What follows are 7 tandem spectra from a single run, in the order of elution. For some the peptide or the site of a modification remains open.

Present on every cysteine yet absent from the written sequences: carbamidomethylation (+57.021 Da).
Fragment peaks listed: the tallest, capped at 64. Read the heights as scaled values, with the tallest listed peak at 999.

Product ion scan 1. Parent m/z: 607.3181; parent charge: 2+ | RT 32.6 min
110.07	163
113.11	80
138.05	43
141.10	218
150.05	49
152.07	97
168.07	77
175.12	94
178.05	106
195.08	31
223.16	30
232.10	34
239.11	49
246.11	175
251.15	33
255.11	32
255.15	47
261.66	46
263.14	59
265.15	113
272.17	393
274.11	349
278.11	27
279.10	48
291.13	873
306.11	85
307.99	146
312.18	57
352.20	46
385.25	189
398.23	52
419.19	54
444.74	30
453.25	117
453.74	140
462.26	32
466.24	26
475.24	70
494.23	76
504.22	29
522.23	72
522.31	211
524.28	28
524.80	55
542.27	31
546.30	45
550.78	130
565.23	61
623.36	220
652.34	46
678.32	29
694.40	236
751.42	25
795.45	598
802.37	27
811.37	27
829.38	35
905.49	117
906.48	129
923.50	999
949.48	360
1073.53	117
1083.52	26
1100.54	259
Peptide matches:
  (fo)-VYQTATHLPR (0.70)
Measured neutral mass: 1212.622 Da
Peak assignments:
110.07	163	imm(H)
113.11	80	?
138.05	43	?
141.10	218	?
150.05	49	?
152.07	97	?
168.07	77	?
175.12	94	y(1)
178.05	106	?
195.08	31	?
223.16	30	internal HL-28
232.10	34	?
239.11	49	internal TH
246.11	175	?
251.15	33	internal HL
255.11	32	?
255.15	47	y(2)-17
261.66	46	?
263.14	59	a(2)
265.15	113	?
272.17	393	y(2)
274.11	349	?
278.11	27	?
279.10	48	?
291.13	873	b(2)
306.11	85	?
307.99	146	?
312.18	57	y(5)(2+)
352.20	46	internal THL
385.25	189	y(3)
398.23	52	y(7)(2+)
419.19	54	b(3)
444.74	30	?
453.25	117	y(8)-18(2+)
453.74	140	y(8)-17(2+)
462.26	32	y(8)(2+)
466.24	26	?
475.24	70	?
494.23	76	?
504.22	29	?
522.23	72	?
522.31	211	y(4)
524.28	28	?
524.80	55	?
542.27	31	?
546.30	45	?
550.78	130	?
565.23	61	?
623.36	220	y(5)
652.34	46	?
678.32	29	?
694.40	236	y(6)
751.42	25	?
795.45	598	y(7)
802.37	27	?
811.37	27	b(7)-18
829.38	35	b(7)
905.49	117	y(8)-18
906.48	129	y(8)-17
923.50	999	y(8)
949.48	360	?
1073.53	117	?
1083.52	26	?
1100.54	259	?

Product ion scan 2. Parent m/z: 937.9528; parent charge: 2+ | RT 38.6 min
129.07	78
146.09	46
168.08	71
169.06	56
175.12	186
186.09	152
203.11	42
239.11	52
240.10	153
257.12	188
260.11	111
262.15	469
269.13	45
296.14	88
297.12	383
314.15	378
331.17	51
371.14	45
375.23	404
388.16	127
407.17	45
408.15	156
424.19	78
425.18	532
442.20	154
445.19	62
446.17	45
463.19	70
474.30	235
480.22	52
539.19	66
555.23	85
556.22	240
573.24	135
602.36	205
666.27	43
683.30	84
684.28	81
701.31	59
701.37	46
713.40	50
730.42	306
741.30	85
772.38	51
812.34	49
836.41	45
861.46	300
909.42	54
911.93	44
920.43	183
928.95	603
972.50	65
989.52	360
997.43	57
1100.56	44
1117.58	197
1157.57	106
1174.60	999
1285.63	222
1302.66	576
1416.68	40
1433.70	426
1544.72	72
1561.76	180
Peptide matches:
  QGQQMQGQQMQQVISR (0.99)
PTMs: none
Molecular formula: C74H127N27O26S2
Share of listed intensity explained: 85%
Measured neutral mass: 1873.891 Da
Residues whose order the peaks leave open: Q1-G2
Peak assignments:
129.07	78	?
146.09	46	?
168.08	71	b(2)-18
169.06	56	b(2)-17
175.12	186	y(1)
186.09	152	b(2)
203.11	42	?
239.11	52	?
240.10	153	?
257.12	188	internal QQ
260.11	111	internal QM
262.15	469	y(2)
269.13	45	?
296.14	88	b(3)-18
297.12	383	b(3)-17
314.15	378	b(3)
331.17	51	?
371.14	45	?
375.23	404	y(3)
388.16	127	internal QQM
407.17	45	?
408.15	156	?
424.19	78	b(4)-18
425.18	532	b(4)-17
442.20	154	b(4)
445.19	62	internal GQQM
446.17	45	?
463.19	70	?
474.30	235	y(4)
480.22	52	?
539.19	66	?
555.23	85	b(5)-18
556.22	240	b(5)-17
573.24	135	b(5)
602.36	205	y(5)
666.27	43	?
683.30	84	b(6)-18
684.28	81	b(6)-17
701.31	59	b(6)
701.37	46	?
713.40	50	y(6)-17
730.42	306	y(6)
741.30	85	b(7)-17
772.38	51	y(13)-18(2+)
812.34	49	?
836.41	45	?
861.46	300	y(7)
909.42	54	?
911.93	44	?
920.43	183	?
928.95	603	prec-18(2+)
972.50	65	?
989.52	360	y(8)
997.43	57	?
1100.56	44	?
1117.58	197	y(9)
1157.57	106	y(10)-17
1174.60	999	y(10)
1285.63	222	y(11)-17
1302.66	576	y(11)
1416.68	40	?
1433.70	426	y(12)
1544.72	72	y(13)-17
1561.76	180	y(13)

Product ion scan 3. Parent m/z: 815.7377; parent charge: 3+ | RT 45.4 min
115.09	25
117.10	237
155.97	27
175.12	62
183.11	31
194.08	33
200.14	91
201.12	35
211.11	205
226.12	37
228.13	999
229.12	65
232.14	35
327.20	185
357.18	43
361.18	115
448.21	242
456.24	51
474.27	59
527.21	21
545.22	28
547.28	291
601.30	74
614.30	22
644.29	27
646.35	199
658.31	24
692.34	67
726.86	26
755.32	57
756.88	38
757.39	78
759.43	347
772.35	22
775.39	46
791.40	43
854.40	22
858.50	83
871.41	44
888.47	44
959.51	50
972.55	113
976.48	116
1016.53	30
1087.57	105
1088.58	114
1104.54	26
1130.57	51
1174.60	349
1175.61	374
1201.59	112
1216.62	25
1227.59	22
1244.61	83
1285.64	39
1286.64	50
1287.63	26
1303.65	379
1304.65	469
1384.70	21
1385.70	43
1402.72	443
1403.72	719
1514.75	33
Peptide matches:
  NPRPFYLAGNNPQGQVW(diox)IEGR (0.40)
Measured neutral mass: 2444.191 Da
Peak assignments:
115.09	25	?
117.10	237	?
155.97	27	?
175.12	62	y(1)
183.11	31	?
194.08	33	?
200.14	91	?
201.12	35	?
211.11	205	?
226.12	37	?
228.13	999	?
229.12	65	?
232.14	35	y(2)
327.20	185	?
357.18	43	?
361.18	115	y(3)
448.21	242	?
456.24	51	?
474.27	59	y(4)
527.21	21	?
545.22	28	?
547.28	291	?
601.30	74	y(10)(2+)
614.30	22	b(11)-17(2+)
644.29	27	?
646.35	199	?
658.31	24	?
692.34	67	y(5)
726.86	26	b(13)-17(2+)
755.32	57	?
756.88	38	?
757.39	78	?
759.43	347	?
772.35	22	?
775.39	46	b(6)
791.40	43	y(6)
854.40	22	?
858.50	83	?
871.41	44	?
888.47	44	b(7)
959.51	50	b(8)
972.55	113	?
976.48	116	y(8)
1016.53	30	b(9)
1087.57	105	?
1088.58	114	?
1104.54	26	y(9)
1130.57	51	b(10)
1174.60	349	?
1175.61	374	?
1201.59	112	y(10)
1216.62	25	a(11)
1227.59	22	b(11)-17
1244.61	83	b(11)
1285.64	39	?
1286.64	50	?
1287.63	26	?
1303.65	379	?
1304.65	469	?
1384.70	21	?
1385.70	43	?
1402.72	443	?
1403.72	719	?
1514.75	33	?

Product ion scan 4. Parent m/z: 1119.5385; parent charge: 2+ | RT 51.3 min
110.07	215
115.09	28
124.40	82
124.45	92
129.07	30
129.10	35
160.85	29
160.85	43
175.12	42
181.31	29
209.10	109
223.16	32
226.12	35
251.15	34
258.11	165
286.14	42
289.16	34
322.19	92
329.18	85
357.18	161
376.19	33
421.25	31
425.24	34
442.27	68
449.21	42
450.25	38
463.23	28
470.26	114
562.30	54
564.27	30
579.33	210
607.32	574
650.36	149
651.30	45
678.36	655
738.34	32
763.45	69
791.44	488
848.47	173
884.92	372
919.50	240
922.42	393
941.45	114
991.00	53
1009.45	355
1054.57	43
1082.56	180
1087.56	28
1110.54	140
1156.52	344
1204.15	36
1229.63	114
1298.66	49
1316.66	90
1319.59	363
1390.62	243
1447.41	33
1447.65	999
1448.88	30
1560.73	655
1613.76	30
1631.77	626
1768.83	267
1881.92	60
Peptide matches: unassigned
Measured neutral mass: 2237.062 Da

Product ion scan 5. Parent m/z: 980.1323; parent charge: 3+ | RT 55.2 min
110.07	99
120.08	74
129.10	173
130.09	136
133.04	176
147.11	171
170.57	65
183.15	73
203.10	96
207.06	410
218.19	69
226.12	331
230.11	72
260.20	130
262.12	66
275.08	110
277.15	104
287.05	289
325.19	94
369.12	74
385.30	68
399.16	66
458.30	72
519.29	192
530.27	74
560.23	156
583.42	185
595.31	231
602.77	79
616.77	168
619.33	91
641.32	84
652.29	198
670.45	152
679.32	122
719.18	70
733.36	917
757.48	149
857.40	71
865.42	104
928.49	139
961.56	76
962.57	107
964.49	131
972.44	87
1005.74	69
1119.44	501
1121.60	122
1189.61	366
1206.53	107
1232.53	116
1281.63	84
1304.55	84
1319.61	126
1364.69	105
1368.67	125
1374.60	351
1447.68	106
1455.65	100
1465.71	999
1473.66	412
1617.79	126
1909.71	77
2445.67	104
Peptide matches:
  KSDESVENDDLAAVPSCCGFSSPLLIK (0.99)
PTMs: only the fixed ones
Molecular formula: C124H200N32O46S2
Share of listed intensity explained: 54%
Measured neutral mass: 2937.375 Da
Residues whose order the peaks leave open: K1-D10, G19-F20, P23-L25
Peak assignments:
110.07	99	?
120.08	74	imm(F)
129.10	173	y(1)-18
130.09	136	y(1)-17
133.04	176	imm(C(cam))
147.11	171	y(1)
170.57	65	?
183.15	73	?
203.10	96	?
207.06	410	?
218.19	69	?
226.12	331	?
230.11	72	?
260.20	130	y(2)
262.12	66	?
275.08	110	?
277.15	104	?
287.05	289	?
325.19	94	?
369.12	74	?
385.30	68	?
399.16	66	?
458.30	72	?
519.29	192	?
530.27	74	?
560.23	156	b(10)(2+)
583.42	185	y(5)
595.31	231	?
602.77	79	?
616.77	168	b(11)(2+)
619.33	91	?
641.32	84	y(11)(2+)
652.29	198	b(12)(2+)
670.45	152	y(6)
679.32	122	?
719.18	70	?
733.36	917	y(13)(2+)
757.48	149	y(7)
857.40	71	?
865.42	104	?
928.49	139	?
961.56	76	y(9)
962.57	107	?
964.49	131	?
972.44	87	?
1005.74	69	?
1119.44	501	b(10)
1121.60	122	y(10)
1189.61	366	?
1206.53	107	?
1232.53	116	b(11)
1281.63	84	y(11)
1304.55	84	?
1319.61	126	?
1364.69	105	?
1368.67	125	y(12)
1374.60	351	b(13)
1447.68	106	?
1455.65	100	b(14)-18
1465.71	999	y(13)
1473.66	412	b(14)
1617.79	126	?
1909.71	77	?
2445.67	104	?

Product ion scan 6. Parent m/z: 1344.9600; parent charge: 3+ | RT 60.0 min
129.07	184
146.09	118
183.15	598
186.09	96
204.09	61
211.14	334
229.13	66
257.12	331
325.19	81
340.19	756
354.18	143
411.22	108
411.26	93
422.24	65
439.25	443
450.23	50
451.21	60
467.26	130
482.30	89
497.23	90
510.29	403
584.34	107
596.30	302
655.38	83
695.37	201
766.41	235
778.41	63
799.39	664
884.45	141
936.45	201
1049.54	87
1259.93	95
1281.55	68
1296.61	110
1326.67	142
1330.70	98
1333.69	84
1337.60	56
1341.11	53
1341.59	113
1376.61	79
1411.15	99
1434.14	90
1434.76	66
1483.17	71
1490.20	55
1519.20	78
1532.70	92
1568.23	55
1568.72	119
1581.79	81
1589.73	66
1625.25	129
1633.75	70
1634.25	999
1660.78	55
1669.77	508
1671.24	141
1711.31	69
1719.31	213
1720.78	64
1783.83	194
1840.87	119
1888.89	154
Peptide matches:
  AGQPIEVAPSYVFLACNHCSSYFTGQVLHPN(deam)GGAVVNA (0.75)
Measured neutral mass: 4031.858 Da
Peak assignments:
129.07	184	b(2)
146.09	118	?
183.15	598	internal PI-28
186.09	96	y(2)-18
204.09	61	?
211.14	334	internal PI
229.13	66	a(3)
257.12	331	b(3)
325.19	81	?
340.19	756	internal PIE
354.18	143	b(4)
411.22	108	?
411.26	93	?
422.24	65	?
439.25	443	internal PIEV
450.23	50	b(5)-17
451.21	60	?
467.26	130	b(5)
482.30	89	?
497.23	90	internal SYVF
510.29	403	internal PIEVA
584.34	107	?
596.30	302	b(6)
655.38	83	?
695.37	201	b(7)
766.41	235	b(8)
778.41	63	?
799.39	664	y(9)
884.45	141	?
936.45	201	y(10)
1049.54	87	y(11)
1259.93	95	?
1281.55	68	?
1296.61	110	?
1326.67	142	?
1330.70	98	?
1333.69	84	y(14)
1337.60	56	y(25)(2+)
1341.11	53	?
1341.59	113	b(24)-18(2+)
1376.61	79	?
1411.15	99	y(26)(2+)
1434.14	90	b(26)-18(2+)
1434.76	66	?
1483.17	71	?
1490.20	55	?
1519.20	78	?
1532.70	92	?
1568.23	55	?
1568.72	119	?
1581.79	81	y(16)
1589.73	66	?
1625.25	129	y(30)-18(2+)
1633.75	70	?
1634.25	999	y(30)(2+)
1660.78	55	y(31)-18(2+)
1669.77	508	y(31)(2+)
1671.24	141	?
1711.31	69	?
1719.31	213	y(32)(2+)
1720.78	64	?
1783.83	194	y(33)(2+)
1840.87	119	?
1888.89	154	y(35)(2+)

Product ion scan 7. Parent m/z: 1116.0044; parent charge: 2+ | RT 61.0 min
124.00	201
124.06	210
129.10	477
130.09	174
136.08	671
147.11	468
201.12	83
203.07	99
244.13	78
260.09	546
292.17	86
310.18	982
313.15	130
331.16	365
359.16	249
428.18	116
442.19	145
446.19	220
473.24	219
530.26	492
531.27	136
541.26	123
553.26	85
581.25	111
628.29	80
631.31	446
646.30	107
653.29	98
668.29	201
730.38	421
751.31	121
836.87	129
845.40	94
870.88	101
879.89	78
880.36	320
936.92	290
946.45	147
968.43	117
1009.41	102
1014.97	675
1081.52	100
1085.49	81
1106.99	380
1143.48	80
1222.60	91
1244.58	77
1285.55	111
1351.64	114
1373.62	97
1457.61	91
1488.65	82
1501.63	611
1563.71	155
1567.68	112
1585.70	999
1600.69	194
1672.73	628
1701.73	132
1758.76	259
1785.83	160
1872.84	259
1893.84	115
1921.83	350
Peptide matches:
  SDGVSLSPDEYITDVTGYYK, carrying a sodium ion in place of a proton (+21.982 Da) at an undetermined site (0.90)
Measured neutral mass: 2229.994 Da
Peak assignments:
124.00	201	?
124.06	210	?
129.10	477	y(1)-18
130.09	174	y(1)-17
136.08	671	imm(Y)
147.11	468	y(1)
201.12	83	internal SL
203.07	99	b(2)
244.13	78	internal GVS
260.09	546	b(3)
292.17	86	y(2)-18
310.18	982	y(2)
313.15	130	?
331.16	365	a(4)
359.16	249	b(4)
428.18	116	b(5)-18
442.19	145	?
446.19	220	b(5)
473.24	219	y(3)
530.26	492	y(4)
531.27	136	?
541.26	123	b(6)-18
553.26	85	?
581.25	111	?
628.29	80	b(7)-18
631.31	446	y(5)
646.30	107	b(7)
653.29	98	?
668.29	201	?
730.38	421	y(6)
751.31	121	?
836.87	129	y(14)(2+)
845.40	94	y(7)
870.88	101	?
879.89	78	?
880.36	320	b(9)
936.92	290	y(16)(2+)
946.45	147	y(8)
968.43	117	?
1009.41	102	b(10)
1014.97	675	y(18)(2+)
1081.52	100	?
1085.49	81	?
1106.99	380	prec-18(2+)
1143.48	80	?
1222.60	91	y(10)
1244.58	77	?
1285.55	111	b(12)
1351.64	114	y(11)
1373.62	97	?
1457.61	91	?
1488.65	82	y(12)
1501.63	611	b(14)
1563.71	155	?
1567.68	112	y(13)-18
1585.70	999	y(13)
1600.69	194	b(15)
1672.73	628	y(14)
1701.73	132	b(16)
1758.76	259	b(17)
1785.83	160	y(15)
1872.84	259	y(16)
1893.84	115	a(18)
1921.83	350	b(18)

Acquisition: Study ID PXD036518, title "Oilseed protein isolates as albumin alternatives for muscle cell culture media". The study tests bulk oilseed protein isolates from rapeseed, cottonseed and soybean as cheap replacements for recombinant albumin in serum-free media for bovine muscle stem cells. The isolates were characterized by shotgun proteomics to relate their protein composition to their function in culture. Sample conditions: organism: Brassica napus; material: rapeseed protein isolate; extract: alkaline extraction, acid precipitation, soluble at pH 7.2, ultrafiltration 3 kDa. Cleaved with trypsin. For these measurements the instrument was Orbitrap Exploris 480 and fragmentation was done by HCD.